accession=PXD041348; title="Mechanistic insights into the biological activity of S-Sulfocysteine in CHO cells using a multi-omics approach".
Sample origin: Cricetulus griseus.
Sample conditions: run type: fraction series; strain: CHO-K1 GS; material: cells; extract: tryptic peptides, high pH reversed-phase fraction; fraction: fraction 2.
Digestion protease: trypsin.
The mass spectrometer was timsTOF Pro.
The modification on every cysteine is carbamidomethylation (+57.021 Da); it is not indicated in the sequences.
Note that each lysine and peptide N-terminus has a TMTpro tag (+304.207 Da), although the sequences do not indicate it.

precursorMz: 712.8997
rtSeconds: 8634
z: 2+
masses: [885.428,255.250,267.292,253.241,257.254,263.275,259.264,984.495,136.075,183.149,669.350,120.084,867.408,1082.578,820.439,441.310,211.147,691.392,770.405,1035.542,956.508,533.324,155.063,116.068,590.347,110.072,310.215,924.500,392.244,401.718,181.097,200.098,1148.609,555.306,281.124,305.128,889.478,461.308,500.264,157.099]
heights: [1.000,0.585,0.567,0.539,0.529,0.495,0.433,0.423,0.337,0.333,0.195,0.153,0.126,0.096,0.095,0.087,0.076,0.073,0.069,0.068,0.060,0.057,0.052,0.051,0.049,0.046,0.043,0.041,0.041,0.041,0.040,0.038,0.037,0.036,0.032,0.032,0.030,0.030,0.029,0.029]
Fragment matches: imm. Y = 136.075, internal-VPL = 310.215, b1 = 392.244, y4 = 441.310, b2 = 555.306, b3 = 669.350, b4 = 770.405, b5-H2O = 867.408, b5 = 885.428, b6 = 984.495
Possible identities: {"SYNTDVPLVL": "99%"}
Molecular formula: C59[13C]7H106N12[15N]2O20
Calculated monoisotopic mass: 1423.7883 Da
Species: Cricetulus griseus
Measured neutral mass: 1423.785 Da
Stretches of unproven order: P7-L10